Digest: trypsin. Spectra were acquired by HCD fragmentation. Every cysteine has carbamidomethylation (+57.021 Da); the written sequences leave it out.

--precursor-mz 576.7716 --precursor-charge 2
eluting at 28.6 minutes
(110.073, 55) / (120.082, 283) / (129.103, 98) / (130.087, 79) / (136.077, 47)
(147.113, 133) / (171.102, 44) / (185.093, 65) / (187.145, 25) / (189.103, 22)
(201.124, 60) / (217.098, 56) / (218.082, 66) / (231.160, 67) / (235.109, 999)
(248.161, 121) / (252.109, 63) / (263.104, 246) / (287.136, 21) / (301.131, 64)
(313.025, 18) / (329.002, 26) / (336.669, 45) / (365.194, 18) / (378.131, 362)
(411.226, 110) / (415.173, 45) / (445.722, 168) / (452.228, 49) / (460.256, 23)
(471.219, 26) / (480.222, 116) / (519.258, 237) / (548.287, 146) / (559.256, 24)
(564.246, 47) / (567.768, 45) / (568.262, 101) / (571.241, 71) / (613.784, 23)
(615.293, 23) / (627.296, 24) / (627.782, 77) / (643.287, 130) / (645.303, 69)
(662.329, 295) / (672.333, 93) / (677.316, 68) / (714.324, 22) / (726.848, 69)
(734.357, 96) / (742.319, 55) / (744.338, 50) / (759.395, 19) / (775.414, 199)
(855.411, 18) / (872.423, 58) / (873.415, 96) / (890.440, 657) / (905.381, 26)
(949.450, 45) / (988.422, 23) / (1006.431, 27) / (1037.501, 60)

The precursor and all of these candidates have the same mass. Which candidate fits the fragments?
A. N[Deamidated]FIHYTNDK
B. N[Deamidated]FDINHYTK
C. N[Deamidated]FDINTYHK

Best fit: B
How many b and y ions match? 7 for A, 15 for B and 11 for C.

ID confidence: high
Labelled peaks:
y(1): 147.113
y(2): 248.161
y(3): 411.226
y(4): 548.287
y(5): 662.329
y(6): 775.414
y(7): 890.440
y(7)(2+): 445.722
y(8): 1037.501
y(8)(2+): 519.258
b(2): 263.104
b(3): 378.131
b(6): 742.319
b(7): 905.381
b(8): 1006.431
y(1)-H2O: 129.103
y(1)-NH3: 130.087
y(5)-NH3: 645.303
y(7)-H2O: 872.423
y(7)-NH3: 873.415
b(8)-H2O: 988.422
a(2): 235.109
a(6): 714.324
precursor-H2O(2+): 567.768
precursor-NH3(2+): 568.262
internal NH: 252.109
internal HY: 301.131
internal INH: 365.194
internal NHY: 415.173
internal DINH: 480.222
imm. H: 110.073
imm. F: 120.082
imm. Y: 136.077